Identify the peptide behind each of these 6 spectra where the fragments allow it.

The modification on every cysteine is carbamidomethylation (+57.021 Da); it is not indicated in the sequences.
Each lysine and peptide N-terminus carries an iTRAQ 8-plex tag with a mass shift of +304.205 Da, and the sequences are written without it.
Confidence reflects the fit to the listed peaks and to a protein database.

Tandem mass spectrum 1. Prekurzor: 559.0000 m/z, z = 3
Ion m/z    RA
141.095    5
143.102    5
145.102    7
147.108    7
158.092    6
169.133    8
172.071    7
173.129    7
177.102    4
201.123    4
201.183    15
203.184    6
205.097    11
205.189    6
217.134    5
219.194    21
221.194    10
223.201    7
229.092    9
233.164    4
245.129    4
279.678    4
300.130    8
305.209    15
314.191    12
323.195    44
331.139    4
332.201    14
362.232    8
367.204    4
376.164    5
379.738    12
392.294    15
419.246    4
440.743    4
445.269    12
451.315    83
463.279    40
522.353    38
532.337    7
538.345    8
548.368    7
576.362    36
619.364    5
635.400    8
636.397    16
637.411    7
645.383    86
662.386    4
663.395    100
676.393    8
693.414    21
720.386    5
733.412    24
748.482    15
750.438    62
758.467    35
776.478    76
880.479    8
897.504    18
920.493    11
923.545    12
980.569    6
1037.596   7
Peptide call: GTISLFGGNAK at M+2 - almost certain
Calculated monoisotopic mass: 1671.9769 Da
Cleavages seen: 10 of 10
Taxon: Phaeodactylum tricornutum
Marked peaks:
y1 451.315
y2 522.353
y3 636.397
y4 693.414
y5 750.438
y6 897.504
b1 362.232
b2 463.279
b3 576.362
b4 663.395
b5 776.478
b6 923.545
b7 980.569
b8 1037.596
y3-NH3 619.364
y4-NH3 676.393
y5-NH3 733.412
y6-NH3 880.479
y6-NH3++ 440.743
b2-H2O 445.269
b4-H2O 645.383
b5-H2O 758.467
a3 548.368
a4 635.400
a5 748.482
int(GN) 172.071
int(IS-CO) 173.129
int(FG-CO) 177.102
int(IS) 201.123
int(FG) 205.097
int(GGN) 229.092
int(GGNA) 300.130
intact tag 305.209

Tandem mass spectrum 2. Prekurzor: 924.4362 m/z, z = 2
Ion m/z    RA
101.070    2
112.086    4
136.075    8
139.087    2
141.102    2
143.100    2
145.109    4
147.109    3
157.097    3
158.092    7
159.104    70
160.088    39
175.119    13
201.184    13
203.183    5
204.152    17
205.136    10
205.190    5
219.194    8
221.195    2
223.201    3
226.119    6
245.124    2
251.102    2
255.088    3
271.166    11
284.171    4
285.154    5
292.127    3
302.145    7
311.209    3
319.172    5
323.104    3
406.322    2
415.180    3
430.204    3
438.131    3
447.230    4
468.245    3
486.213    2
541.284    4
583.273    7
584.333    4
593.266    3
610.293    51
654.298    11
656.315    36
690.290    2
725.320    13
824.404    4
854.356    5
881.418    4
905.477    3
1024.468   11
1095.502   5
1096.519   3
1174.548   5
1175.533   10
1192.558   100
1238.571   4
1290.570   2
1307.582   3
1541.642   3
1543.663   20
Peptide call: none found

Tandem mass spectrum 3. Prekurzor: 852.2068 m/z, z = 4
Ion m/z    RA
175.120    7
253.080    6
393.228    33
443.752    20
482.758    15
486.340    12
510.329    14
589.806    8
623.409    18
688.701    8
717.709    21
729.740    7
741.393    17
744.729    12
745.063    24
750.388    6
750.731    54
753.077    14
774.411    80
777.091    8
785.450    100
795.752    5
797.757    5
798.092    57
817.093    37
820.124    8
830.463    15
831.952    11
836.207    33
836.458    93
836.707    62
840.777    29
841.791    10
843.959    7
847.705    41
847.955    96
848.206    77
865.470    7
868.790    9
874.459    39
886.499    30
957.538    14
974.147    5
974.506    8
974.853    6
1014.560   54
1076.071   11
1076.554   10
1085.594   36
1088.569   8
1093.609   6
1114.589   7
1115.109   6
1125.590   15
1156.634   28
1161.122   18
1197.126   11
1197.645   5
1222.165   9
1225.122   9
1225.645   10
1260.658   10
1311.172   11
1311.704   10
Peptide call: W(+31.99)GRLDVDTARPLLSM(+15.99)SVAAGATPSDLVVR - less likely
Marked peaks:
y1 175.120
y4 486.340
y7 785.450
y7++ 393.228
y8 886.499
y8++ 443.752
y9 957.538
y10 1014.560
y11 1085.594
y12 1156.634
y22++ 1114.589
b5++ 482.758
b7++ 589.806
b15+++ 688.701
b16++ 1076.071
b16+++ 717.709
b17++ 1125.590
b17+++ 750.731
b18++ 1161.122
b18+++ 774.411
b19+++ 798.092
b20++ 1225.122
b20+++ 817.093
b21++ 1260.658
b21+++ 840.777
b22++ 1311.172
b22+++ 874.459
b25+++ 974.147
parent-CH4SO++++ 836.207
parent-H2O++++ 847.705
parent-NH3++++ 847.955
parent-CH4SO++++ M+1 836.458
parent-CH4SO++++ M+2 836.707
parent-NH3++++ M+1 848.206

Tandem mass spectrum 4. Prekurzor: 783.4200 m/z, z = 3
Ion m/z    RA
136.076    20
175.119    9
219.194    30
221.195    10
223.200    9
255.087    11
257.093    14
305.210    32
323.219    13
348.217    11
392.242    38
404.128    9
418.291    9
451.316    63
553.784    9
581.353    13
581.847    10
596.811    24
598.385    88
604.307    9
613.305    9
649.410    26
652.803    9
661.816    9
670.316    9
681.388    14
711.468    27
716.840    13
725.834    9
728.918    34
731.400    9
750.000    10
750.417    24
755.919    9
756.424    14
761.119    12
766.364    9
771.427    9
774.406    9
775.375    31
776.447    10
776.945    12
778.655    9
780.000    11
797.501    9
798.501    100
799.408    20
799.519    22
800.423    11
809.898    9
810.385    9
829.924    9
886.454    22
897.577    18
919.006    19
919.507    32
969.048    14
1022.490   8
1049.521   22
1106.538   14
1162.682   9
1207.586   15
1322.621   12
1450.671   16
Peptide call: SPFYSYGTDQVSLFK at M+1 - almost certain
Calculated monoisotopic mass: 2346.2357 Da
Cleavages seen: 11 of 14
Taxon: Phaeodactylum tricornutum
Marked peaks:
y1 451.316
y2 598.385
y3 711.468
y4 798.501
y5 897.577
y10++ 731.400
b1 392.242
b5 886.454
b6 1049.521
b7 1106.538
b8 1207.586
b9 1322.621
b10 1450.671
y2-NH3 581.353
immonium Y 136.076
intact tag 305.210

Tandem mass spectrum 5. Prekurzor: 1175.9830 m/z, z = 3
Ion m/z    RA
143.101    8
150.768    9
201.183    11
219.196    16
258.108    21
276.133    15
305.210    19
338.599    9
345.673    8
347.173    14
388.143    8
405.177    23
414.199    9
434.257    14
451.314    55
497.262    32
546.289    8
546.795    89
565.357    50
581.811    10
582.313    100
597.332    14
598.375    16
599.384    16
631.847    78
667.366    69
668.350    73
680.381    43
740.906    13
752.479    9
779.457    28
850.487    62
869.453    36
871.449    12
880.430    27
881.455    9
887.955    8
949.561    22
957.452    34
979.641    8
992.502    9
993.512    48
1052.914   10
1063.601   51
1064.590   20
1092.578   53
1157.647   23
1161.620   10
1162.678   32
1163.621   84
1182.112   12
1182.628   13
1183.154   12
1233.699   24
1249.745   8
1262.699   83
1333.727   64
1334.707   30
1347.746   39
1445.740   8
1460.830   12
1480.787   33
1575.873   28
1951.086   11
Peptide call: EYAPDIVAVAFQEIVDLNAVNVAVDNK at M+1 - almost certain
Calculated monoisotopic mass: 3523.9024 Da
Cleavages seen: 21 of 26
Taxon: Phaeodactylum tricornutum
Marked peaks:
y1 451.314
y2 565.357
y3 680.381
y4 779.457
y5 850.487
y6 949.561
y7 1063.601
y8 1162.678
y9 1233.699
y10 1347.746
y11 1460.830
y12 1575.873
b1 434.257
b3 668.350
b5 880.430
b6 993.512
b7 1092.578
b8 1163.621
b9 1262.699
b10 1333.727
b11 1480.787
a7 1064.590
int(QE) 258.108
int(FQ) 276.133
int(FQE) 405.177
int(DLNA) 414.199
intact tag 305.210

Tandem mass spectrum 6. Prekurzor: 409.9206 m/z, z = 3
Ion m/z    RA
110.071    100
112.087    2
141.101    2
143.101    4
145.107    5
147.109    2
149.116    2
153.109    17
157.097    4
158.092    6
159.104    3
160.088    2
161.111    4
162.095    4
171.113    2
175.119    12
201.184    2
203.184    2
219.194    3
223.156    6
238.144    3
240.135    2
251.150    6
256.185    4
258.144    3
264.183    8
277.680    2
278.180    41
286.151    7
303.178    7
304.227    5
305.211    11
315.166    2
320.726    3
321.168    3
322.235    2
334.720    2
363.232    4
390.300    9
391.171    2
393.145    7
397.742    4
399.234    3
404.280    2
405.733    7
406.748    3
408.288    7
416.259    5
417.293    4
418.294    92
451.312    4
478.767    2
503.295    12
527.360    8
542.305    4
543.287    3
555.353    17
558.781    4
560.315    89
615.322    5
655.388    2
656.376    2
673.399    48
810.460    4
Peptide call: LHLGSLGAR - almost certain
Calculated monoisotopic mass: 1226.7402 Da
Cleavages seen: 7 of 8
Taxon: Phaeodactylum tricornutum
Peptide ends: one end was not made by the enzyme
Marked peaks:
y1 175.119
y3 303.178
y4 416.259
y5 503.295
y6 560.315
y7 673.399
y8 810.460
y8++ 405.733
b1 418.294
b2 555.353
b2++ 278.180
b3++ 334.720
b4++ 363.232
b5++ 406.748
y1-NH3 158.092
y3-NH3 286.151
y4-NH3 399.234
y6-H2O 542.305
y6-NH3 543.287
y7-H2O 655.388
y7-NH3 656.376
b5-H2O++ 397.742
a1 390.300
a2 527.360
int(LG) 171.113
int(HL-CO) 223.156
int(LGS-H2O) 240.135
int(HL) 251.150
int(LGS) 258.144
int(GSLG) 315.166
immonium H 110.071
immonium R-NH3 112.087
intact tag 305.211

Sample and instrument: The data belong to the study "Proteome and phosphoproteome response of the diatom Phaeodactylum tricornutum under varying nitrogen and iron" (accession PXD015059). The biological material was derived from Phaeodactylum tricornutum. The diatom Phaeodactylum tricornutum was grown under varying iron levels over a diel cycle, or under short-term nitrogen changes with different nitrogen sources. The proteome and phosphoproteome were profiled with iTRAQ labelling to find phosphorylation changes tied to nutrient status. The enzyme used for digestion was trypsin. Measurements were performed with LTQ Orbitrap Velos as the instrument.